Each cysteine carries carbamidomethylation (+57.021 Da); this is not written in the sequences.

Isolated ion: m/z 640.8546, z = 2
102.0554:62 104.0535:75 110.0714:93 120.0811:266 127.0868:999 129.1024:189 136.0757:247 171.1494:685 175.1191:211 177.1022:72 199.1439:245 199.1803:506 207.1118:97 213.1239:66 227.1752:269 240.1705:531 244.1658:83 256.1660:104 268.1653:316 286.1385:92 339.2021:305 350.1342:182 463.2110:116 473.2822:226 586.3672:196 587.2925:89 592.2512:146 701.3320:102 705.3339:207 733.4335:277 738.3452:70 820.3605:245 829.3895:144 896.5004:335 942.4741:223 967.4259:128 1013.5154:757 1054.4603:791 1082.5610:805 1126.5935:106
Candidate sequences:
* VVGEYFIAINR [very strong, 99%]
Formula: C60H93N15O16 | Theoretical neutral mass: 1279.6925 Da | Precursor mass error: +1.7 ppm | Bond coverage: 7 of 10 | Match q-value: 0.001 | Protein: Uncharacterized protein (NEMVEDRAFT_v1g242245, A7S1R9) | Position in protein: 188-198 | Organism: Nematostella vectensis | Neutral mass: 1279.695 Da | Specificity: one end was not made by the enzyme
Fragment ions: imm. E at 102.0554, imm. F at 120.0811, imm. Y at 136.0757, a2 at 171.1494, y1 at 175.1191, b2 at 199.1439, b3 at 256.1660, int(VGE) at 286.1385, int(GEY) at 350.1342, y4 at 473.2822, y5 at 586.3672, y6 at 733.4335, y7 at 896.5004, y9 at 1082.5610

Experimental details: Sample origin: Nematostella vectensis. Protease for the digest: trypsin. Spectra from Q Exactive. Fragment m/z values are singly charged equivalents where a charge could be assigned, and as recorded otherwise.